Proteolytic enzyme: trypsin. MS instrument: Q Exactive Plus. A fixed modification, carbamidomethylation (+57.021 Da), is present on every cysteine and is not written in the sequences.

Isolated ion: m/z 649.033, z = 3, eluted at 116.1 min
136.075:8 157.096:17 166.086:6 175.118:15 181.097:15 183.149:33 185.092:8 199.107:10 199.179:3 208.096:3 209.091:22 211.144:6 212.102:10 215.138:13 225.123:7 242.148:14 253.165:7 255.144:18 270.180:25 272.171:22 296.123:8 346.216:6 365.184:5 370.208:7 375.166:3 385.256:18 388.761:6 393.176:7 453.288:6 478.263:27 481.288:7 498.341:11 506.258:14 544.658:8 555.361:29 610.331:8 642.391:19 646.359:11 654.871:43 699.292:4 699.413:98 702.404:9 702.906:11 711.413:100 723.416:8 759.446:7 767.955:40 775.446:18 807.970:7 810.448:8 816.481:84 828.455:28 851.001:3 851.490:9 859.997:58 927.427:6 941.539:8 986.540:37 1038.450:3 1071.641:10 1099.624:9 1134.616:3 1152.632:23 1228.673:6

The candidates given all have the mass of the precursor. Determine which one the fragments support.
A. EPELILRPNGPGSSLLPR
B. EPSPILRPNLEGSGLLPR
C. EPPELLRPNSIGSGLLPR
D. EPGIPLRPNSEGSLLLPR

B; EPSPILRPNLEGSGLLPR. Matched b and y ions stand at 6 for A, 15 for B, 8 for C and 5 for D.

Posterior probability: 0.99
Fragment assignments:
175.118,y1
272.171,y2
385.256,y3
498.341,y4
555.361,y5
642.391,y6
699.413,y7
828.455,y8
941.539,y9
1152.632,y11
654.871,y12(2+)
711.413,y13(2+)
767.955,y14(2+)
816.481,y15(2+)
544.658,y15(3+)
859.997,y16(2+)
255.144,y2-17
810.448,y8-18
1134.616,y11-18
646.359,y12-17(2+)
702.404,y13-18(2+)
702.906,y13-17(2+)
759.446,y14-17(2+)
807.970,y15-17(2+)
851.490,y16-17(2+)
209.091,b2-18
296.123,b3-18
393.176,b4-18
506.258,b5-18
775.446,b7-18
986.540,b9-18
1099.624,b10-18
1228.673,b11-18
199.107,a2
157.096,int PS-28
183.149,int PI-28
185.092,int PS
211.144,int PI
212.102,int PN
481.288,int LRPN